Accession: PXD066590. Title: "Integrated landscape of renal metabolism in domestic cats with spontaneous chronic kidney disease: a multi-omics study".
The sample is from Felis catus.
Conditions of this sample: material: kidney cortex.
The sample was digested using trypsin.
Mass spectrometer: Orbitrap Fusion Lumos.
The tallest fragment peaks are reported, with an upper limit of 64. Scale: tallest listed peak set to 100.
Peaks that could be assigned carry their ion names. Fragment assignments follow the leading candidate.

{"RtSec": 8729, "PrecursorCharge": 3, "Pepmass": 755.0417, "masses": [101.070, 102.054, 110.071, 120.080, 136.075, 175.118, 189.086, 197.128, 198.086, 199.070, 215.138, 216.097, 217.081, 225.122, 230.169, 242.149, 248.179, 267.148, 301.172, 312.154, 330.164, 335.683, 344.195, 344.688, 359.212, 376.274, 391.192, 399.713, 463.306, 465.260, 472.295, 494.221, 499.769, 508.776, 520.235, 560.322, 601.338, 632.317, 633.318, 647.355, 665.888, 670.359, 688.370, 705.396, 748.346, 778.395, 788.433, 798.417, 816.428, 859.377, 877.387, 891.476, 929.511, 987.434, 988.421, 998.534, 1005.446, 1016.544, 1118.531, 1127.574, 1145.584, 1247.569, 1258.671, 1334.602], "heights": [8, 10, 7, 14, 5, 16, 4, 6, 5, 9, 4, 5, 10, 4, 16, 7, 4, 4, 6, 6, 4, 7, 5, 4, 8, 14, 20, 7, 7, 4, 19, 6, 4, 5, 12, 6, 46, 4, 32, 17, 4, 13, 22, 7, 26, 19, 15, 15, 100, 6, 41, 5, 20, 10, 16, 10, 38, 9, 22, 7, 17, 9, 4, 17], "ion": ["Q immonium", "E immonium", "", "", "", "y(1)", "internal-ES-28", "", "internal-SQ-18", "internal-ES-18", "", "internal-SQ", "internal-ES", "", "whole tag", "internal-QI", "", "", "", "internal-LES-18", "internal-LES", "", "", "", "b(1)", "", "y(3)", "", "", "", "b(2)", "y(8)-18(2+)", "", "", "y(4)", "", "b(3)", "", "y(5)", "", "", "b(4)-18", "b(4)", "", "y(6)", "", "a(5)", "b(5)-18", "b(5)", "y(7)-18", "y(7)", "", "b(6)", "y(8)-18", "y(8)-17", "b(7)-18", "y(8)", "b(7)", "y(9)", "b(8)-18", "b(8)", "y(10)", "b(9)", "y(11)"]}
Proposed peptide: [+229.1629]-ELESQISELQEDLESER, secure, 99%
Formula: C91[13C]4H156N23[15N]O39
Calculated monoisotopic mass: 2262.1066 Da
Mass error: -1.5 ppm
Matched intensity: 79%
Neutral mass: 2262.103 Da